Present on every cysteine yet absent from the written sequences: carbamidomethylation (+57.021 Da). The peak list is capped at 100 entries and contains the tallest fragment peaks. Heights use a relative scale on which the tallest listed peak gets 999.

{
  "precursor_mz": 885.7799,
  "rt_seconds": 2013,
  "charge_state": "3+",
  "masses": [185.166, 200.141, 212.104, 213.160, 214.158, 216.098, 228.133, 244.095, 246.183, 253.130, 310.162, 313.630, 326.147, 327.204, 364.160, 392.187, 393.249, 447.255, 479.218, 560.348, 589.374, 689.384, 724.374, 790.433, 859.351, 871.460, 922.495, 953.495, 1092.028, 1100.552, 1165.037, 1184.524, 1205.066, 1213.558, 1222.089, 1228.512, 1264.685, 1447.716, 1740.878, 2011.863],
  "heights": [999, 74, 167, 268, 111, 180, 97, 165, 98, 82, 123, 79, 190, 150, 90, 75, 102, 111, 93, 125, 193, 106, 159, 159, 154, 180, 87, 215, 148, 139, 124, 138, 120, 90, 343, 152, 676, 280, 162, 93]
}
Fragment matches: 246.183 = y2 +VK, 447.255 = y4 +SN, 560.348 = y5 +L, 689.384 = y6 +E, 790.433 = y7 +T, 953.495 = y8 +Y, 1264.685 = y11 +PTI, 1100.552 = y19(2+), 1222.089 = y21(2+) +NE, 213.160 = b2 +VI, 327.204 = b3 +N, 1092.028 = y19-NH3(2+), 185.166 = a2, 216.098 = NE-CO internal, 244.095 = NE internal, 364.160 = PEH internal
Proposed peptides:
#1 VINENDETPEHLPTIYTELSNVK 0.90
Modified residues: none | Precursor error: +3.9 ppm | Share of listed intensity explained: 56% | Bonds covered: 10 of 22 | Precursor neutral mass: 2654.318 Da | Order not shown by the fragments: V1-I2, N5-L12, P13-I15, S20-N21, V22-K23

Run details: Sample details: organism: Plasmodium falciparum; strain: NF54; extract: streptavidin pull-down of biotinylated proteins; method: nanoLC-MS/MS Orbitrap Exploris 480 DDA positive mode. Protease used: trypsin. Fragmentation was carried out by HCD.